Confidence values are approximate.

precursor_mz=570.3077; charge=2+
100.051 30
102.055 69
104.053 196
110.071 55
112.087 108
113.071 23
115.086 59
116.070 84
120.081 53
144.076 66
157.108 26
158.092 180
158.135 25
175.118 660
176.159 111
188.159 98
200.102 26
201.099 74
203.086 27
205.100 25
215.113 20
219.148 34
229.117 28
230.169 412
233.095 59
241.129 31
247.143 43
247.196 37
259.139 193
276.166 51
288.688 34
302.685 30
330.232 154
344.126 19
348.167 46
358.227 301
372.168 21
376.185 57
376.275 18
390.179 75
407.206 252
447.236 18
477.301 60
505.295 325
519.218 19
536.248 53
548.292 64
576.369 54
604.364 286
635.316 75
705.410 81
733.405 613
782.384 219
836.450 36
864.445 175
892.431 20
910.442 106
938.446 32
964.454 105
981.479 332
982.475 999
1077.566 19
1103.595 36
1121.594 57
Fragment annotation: y1 175.118, y2 276.166, y3 407.206, y4 536.248, y5 635.316, y6 782.384, b1 358.227, b2 505.295, b3 604.364, b4 733.405, b5 864.445, y1-H2O 157.108, y1-NH3 158.092, y2-NH3 259.139, y3-NH3 390.179, y4-NH3 519.218, a1 330.232, a2 477.301, a3 576.369, a4 705.410, a5 836.450, internal MT-CO 205.100, internal FV-CO 219.148, internal VE 229.117, internal MT 233.095, internal FV 247.143, internal FVE 376.185, E immonium 102.055, M immonium 104.053, R-NH3 immonium 112.087, F immonium 120.081, tag ion 230.169
Sequences that fit:
- (+229.16)-QFVEMTR | 0.99
Chemical formula: C47[13C]4H83N12[15N]O14S | Monoisotopic mass: 1138.6008 Da | Mass error: +0.1 ppm | Intensity explained: 65% | Cleavages seen: 6 of 6 | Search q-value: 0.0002 | Measured neutral mass: 1138.601 Da | Order not fixed by the main ion series: none

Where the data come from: Organism: Nematostella vectensis. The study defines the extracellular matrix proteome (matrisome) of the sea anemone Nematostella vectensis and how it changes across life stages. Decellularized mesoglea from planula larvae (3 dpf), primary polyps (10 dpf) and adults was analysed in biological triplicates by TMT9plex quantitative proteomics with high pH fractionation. Recorded for this sample: material: decellularized mesoglea (extracellular matrix). Proteins were subjected to digestion with trypsin. Instrument used: Q Exactive.